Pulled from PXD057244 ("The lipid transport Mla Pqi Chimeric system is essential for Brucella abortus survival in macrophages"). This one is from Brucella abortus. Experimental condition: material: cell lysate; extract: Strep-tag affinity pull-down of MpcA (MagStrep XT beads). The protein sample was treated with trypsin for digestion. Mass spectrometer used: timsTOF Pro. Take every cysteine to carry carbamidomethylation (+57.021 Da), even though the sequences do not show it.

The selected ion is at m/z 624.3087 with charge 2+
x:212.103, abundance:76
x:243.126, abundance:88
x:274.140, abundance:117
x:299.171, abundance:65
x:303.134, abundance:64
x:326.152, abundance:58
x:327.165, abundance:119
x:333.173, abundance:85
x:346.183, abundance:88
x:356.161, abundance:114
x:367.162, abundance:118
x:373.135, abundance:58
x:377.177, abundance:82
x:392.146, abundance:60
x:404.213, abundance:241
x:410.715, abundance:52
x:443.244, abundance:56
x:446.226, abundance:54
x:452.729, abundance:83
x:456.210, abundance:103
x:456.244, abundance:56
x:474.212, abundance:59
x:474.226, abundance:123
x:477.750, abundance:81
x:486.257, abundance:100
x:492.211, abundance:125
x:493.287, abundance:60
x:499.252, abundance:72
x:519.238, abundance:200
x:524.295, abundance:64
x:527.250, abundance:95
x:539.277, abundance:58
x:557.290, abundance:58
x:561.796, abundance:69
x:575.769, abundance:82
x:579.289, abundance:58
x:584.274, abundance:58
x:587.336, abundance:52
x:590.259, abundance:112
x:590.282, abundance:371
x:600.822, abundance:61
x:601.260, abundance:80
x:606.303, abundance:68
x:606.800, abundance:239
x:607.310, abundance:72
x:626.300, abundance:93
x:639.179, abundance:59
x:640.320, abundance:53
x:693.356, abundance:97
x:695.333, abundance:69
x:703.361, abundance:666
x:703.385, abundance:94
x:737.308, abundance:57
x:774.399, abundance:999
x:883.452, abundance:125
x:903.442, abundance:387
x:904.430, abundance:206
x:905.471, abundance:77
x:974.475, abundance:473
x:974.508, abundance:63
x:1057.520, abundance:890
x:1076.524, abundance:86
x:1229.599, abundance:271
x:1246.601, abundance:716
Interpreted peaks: 333.173 (y3+ +GEK), 404.213 (y4+ +A), 519.238 (y5+ +D), 590.282 (y6+ +A), 703.361 (y7+ +L), 774.399 (y8+ +A), 903.442 (y9+ +E), 974.475 (y10+ +A), 274.140 (b3+ +ATT), 474.226 (b5+ +AE), 1057.520 (y11-H2O+), 327.165 (b4-H2O+), 456.210 (b5-H2O+), 527.250 (b6-H2O+), 640.320 (b7-H2O+), 446.226 (a5+), 373.135 (int. DAGE)
Interpretation: ATTAEALADAGEK - 0.99
PTMs: none
Chemical formula: C51H86N14O22
Theoretical neutral mass: 1246.6041 Da
Precursor mass error: -1.0 ppm
Intensity explained: 52%
Bonds covered: 8 of 12
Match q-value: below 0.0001
From protein: Ubiquinone biosynthesis O-methyltransferase (ubiG, Q2YLN5)
Position in protein: 117-129
Stretches of unproven order: A1-T3, G11-K13